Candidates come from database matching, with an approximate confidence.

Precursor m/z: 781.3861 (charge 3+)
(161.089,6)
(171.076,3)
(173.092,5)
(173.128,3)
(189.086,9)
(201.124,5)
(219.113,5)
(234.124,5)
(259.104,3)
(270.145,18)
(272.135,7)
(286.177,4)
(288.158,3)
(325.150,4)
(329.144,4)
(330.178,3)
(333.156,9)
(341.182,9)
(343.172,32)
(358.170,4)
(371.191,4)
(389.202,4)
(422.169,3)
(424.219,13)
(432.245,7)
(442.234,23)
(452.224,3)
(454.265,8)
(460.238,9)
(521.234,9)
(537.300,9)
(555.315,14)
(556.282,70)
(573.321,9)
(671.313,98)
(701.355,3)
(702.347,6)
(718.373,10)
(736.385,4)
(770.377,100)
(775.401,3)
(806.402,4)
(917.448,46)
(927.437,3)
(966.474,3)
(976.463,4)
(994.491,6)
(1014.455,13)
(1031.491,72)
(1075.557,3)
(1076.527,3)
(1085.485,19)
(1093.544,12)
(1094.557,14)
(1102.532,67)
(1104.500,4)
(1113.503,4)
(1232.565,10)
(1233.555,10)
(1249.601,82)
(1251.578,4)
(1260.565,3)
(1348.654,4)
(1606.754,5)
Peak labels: 272.135 y2, 343.172 y3, 442.234 y4, 556.282 y5, 671.313 y6, 770.377 y7, 917.448 y8, 1031.491 y9, 1102.532 y10, 1249.601 y11, 1348.654 y12, 1606.754 y15, 189.086 b2, 288.158 b3, 389.202 b4, 460.238 b5, 573.321 b6, 736.385 b7, 994.491 b10, 1093.544 b11, 1014.455 y9-NH3, 1085.485 y10-NH3, 1232.565 y11-NH3, 171.076 b2-H2O, 270.145 b3-H2O, 371.191 b4-H2O, 555.315 b6-H2O, 718.373 b7-H2O, 775.401 b8-H2O, 976.463 b10-H2O, 1075.557 b11-H2O, 1076.527 b11-NH3, 161.089 a2, 432.245 a5, 173.092 int(TA), 173.128 int(VT-CO), 201.124 int(VT), 219.113 int(FA), 259.104 int(GSN), 286.177 int(TAL), 329.144 int(VDN), 333.156 int(FAN), 358.170 int(GSNV), 422.169 int(YGSN), 1094.557 b11 isotope
Call: TSVTALYGSNVFANFVDNVAD[-18.0106]R
P(correct): 0.85
Modified residues: dehydration on D21; Formula: C104H156N28O34; Error: +1.1 ppm; Backbone bonds with an ion: 17 of 21; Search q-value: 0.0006; Source protein: tyrosinase (SMACR_01459, A0A8S8ZTB1); Location: 470-491; Measured neutral mass: 2341.136 Da; Order not shown by the fragments: T1-S2, G8-N10, D21-R22

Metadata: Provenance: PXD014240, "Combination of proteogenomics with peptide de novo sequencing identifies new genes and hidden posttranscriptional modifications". Species sampled: Sordaria macrospora. The sample: strain: R19027 (wild type); genotype: wild type; genome: PRJNA391581; material: mycelium; time: 7 days; medium: BMM liquid medium; method: trypsin digestion, pH 8. The enzyme used for digestion was trypsin.